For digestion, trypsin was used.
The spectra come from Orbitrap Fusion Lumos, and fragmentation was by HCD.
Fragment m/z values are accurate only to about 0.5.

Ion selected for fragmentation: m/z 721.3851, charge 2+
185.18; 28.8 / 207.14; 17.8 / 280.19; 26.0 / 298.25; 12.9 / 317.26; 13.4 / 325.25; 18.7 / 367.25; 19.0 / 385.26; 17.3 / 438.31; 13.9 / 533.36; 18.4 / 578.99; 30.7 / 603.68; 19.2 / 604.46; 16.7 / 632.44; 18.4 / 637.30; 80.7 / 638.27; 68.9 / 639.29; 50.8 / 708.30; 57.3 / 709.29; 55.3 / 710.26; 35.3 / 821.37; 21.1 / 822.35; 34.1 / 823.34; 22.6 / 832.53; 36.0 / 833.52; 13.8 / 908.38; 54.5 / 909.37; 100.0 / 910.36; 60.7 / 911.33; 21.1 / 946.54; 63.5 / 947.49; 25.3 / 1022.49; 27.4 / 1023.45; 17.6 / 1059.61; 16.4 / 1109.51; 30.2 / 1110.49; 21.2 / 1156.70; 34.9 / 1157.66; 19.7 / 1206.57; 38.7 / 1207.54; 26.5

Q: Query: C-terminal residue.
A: The residue is arginine (R).

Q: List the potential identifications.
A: VADPLNLSVTDAAR, 99%

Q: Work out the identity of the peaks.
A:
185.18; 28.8 ? / 207.14; 17.8 ? / 280.19; 26.0 ? / 298.25; 12.9 ? / 317.26; 13.4 y3 / 325.25; 18.7 ? / 367.25; 19.0 ? / 385.26; 17.3 ? / 438.31; 13.9 ? / 533.36; 18.4 y5 / 578.99; 30.7 y11²⁺ / 603.68; 19.2 ? / 604.46; 16.7 ? / 632.44; 18.4 y6 / 637.30; 80.7 ? / 638.27; 68.9 ? / 639.29; 50.8 ? / 708.30; 57.3 ? / 709.29; 55.3 ? / 710.26; 35.3 ? / 821.37; 21.1 ? / 822.35; 34.1 ? / 823.34; 22.6 ? / 832.53; 36.0 y8 / 833.52; 13.8 y8 13C / 908.38; 54.5 ? / 909.37; 100.0 b9 / 910.36; 60.7 b9 13C / 911.33; 21.1 ? / 946.54; 63.5 y9 / 947.49; 25.3 y9 13C / 1022.49; 27.4 ? / 1023.45; 17.6 ? / 1059.61; 16.4 y10 / 1109.51; 30.2 ? / 1110.49; 21.2 ? / 1156.70; 34.9 y11 / 1157.66; 19.7 y11 13C / 1206.57; 38.7 ? / 1207.54; 26.5 ?

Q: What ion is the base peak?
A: m/z 909.37 is due to b9, that is, the first 9 residues (VADPLNLSV), charge 1+.

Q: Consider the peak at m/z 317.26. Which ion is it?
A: The peak at m/z 317.26 comes from y3, that is, the last 3 residues (AAR), charge 1+.

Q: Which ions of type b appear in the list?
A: b9.

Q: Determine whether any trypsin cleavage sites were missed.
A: No missed cleavages.